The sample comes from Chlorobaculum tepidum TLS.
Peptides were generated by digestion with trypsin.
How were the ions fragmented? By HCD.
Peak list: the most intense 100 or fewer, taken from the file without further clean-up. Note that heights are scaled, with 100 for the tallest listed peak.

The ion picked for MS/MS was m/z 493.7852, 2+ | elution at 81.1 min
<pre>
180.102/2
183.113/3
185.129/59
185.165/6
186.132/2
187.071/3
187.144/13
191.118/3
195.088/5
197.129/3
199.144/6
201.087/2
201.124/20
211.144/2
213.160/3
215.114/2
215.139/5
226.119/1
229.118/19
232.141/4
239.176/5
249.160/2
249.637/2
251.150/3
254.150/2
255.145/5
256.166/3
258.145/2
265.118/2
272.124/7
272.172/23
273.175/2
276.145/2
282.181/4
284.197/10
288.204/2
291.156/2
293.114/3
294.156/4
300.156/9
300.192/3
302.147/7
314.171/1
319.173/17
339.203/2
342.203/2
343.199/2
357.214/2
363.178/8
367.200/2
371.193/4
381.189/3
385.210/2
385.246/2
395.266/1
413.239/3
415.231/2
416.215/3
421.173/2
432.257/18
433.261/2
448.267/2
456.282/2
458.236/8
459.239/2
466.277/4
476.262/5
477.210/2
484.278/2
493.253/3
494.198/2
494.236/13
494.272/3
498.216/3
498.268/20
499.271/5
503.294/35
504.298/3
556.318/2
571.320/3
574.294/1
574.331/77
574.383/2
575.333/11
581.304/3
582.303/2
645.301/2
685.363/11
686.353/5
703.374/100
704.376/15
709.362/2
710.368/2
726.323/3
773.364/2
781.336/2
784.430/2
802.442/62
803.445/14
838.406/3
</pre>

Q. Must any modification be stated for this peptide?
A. Negative.

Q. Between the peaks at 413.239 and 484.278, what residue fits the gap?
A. A residue mass of 71.037, that of alanine (A), matches the observed gap of 71.039.

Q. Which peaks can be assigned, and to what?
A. internal-IS-H2O at 183.113, b2+ at 185.129, internal-LV-CO at 185.165, b2+ 13C at 186.132, internal-EA at 201.087, internal-IS at 201.124, internal-LV at 213.160, y2-NH3+ at 215.114, internal-VE at 229.118, y2+ at 232.141, internal-AAI at 256.166, internal-ISG at 258.145, internal-EAA at 272.124, b3+ at 284.197, internal-VEA at 300.156, y3-NH3+ at 302.147, y3+ at 319.173, internal-LVE at 342.203, internal-AAIS at 343.199, internal-VEAA at 371.193, internal-EAAI at 385.210, a4+ at 385.246, b4+ at 413.239, y4-NH3+ at 415.231, y4+ at 432.257, y4+ 13C at 433.261, a5+ at 456.282, b5+ at 484.278, y5+ at 503.294, y5+ 13C at 504.298, y6-H2O+ at 556.318, y6+ at 574.331, y6+ 13C at 575.333, y7-H2O+ at 685.363, y7-NH3+ at 686.353, y7+ at 703.374, y7+ 13C at 704.376, y8-H2O+ at 784.430, y8+ at 802.442, y8+ 13C at 803.445

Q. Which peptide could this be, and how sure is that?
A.
1) ALVEAAISGR - confident, 99%

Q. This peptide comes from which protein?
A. D-alanine--D-alanine ligase (ddl, Q8KCR8), residues 222 to 231.

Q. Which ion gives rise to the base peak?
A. m/z 703.374 is assigned as y7+, that is, the last 7 residues (EAAISGR), charge 1+.